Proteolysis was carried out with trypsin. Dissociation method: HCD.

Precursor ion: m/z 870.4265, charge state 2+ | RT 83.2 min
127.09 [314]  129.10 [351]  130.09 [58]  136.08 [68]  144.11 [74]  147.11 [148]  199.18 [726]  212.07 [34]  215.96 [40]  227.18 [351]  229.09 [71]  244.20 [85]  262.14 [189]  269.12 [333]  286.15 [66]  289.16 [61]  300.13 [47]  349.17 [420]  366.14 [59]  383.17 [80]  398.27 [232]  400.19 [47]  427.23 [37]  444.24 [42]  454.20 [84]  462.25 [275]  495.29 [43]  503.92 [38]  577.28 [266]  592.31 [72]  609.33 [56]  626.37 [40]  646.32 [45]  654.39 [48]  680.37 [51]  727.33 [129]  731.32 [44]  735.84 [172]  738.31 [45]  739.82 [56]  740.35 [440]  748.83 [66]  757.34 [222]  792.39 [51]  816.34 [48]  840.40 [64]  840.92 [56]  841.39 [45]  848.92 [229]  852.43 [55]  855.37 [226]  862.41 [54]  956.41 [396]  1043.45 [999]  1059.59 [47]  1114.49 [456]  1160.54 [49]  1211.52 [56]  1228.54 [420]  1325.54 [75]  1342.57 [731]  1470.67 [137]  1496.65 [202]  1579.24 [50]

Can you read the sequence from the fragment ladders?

The precursor at m/z 870.4265 with charge 2+ has a neutral mass of 1738.838 Da.

Here is the y series, read from the C-terminus and starting from water plus a proton (19.018):
y1 147.11: +128.09 = K
y2 262.14: +115.03 = D
y3 349.17: +87.03 = S
y4 462.25: +113.08 = L/I
y5 577.28: +115.03 = D
y6 740.35: +163.07 = Y
y7 855.37: +115.02 = D
y8 956.41: +101.04 = T
y9 1043.45: +87.04 = S
y10 1114.49: +71.04 = A
y11 1228.54: +114.05 = N
y12 1342.57: +114.03 = N
y13 1470.67: +128.10 = K
Beyond the last y ion, up to the whole peptide (MH+): 269.18 = maybe L/I + R; order not shown

b series | from N-terminus | start H+ (1.007):
b? 398.27: +397.26 = an open gap
b? 626.37: +228.10 = maybe D + L/I, or E + V, or M + P, or N + N; order not shown

Result: [269.18]KNNASTDYDLSDK, incomplete where a mass is shown. Any L could be I.

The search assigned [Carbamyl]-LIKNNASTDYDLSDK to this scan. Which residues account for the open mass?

269.18 = [Carbamyl]-LI (calculated 269.174)
Its calculated mass is 1738.837 Da, and the precursor gives 1738.838.

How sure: good, 95%
Ions assigned: {"147.11": "y1", "262.14": "y2", "349.17": "y3", "462.25": "y4", "577.28": "y5", "740.35": "y6", "855.37": "y7", "956.41": "y8", "1043.45": "y9", "1114.49": "y10", "1228.54": "y11", "1342.57": "y12", "1470.67": "y13", "735.84": "y13^2", "792.39": "y14^2", "398.27": "b3", "626.37": "b5", "130.09": "y1-NH3", "444.24": "y4-H2O", "1211.52": "y11-NH3", "1325.54": "y12-NH3", "727.33": "y13-NH3^2", "495.29": "b4-NH3", "609.33": "b5-NH3", "680.37": "b6-NH3", "129.10": "a1", "229.09": "int NN", "300.13": "int NNA", "136.08": "imm(Y)"}